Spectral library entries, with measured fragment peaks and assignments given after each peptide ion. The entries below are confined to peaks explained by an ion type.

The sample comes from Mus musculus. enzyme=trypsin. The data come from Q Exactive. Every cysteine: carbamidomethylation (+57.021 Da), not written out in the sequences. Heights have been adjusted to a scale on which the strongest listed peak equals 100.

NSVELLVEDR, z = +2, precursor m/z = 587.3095
84.045 21 imm(E-H2O)
86.097 100 imm(L/I)
87.055 17 a1
88.039 16 imm(D)
102.054 6 imm(E)
174.086 15 a2
175.119 19 y1
184.071 9 b2-H2O
201.125 8 int VE-CO
202.080 22 b2
229.117 6 int VE
283.140 17 b3-H2O
284.123 4 b3-NH3
290.146 6 y2
301.149 8 b3
419.188 6 y3
518.252 25 y4
631.336 25 y5
744.432 25 y6
873.460 50 y7
972.552 16 y8
Confidence: very high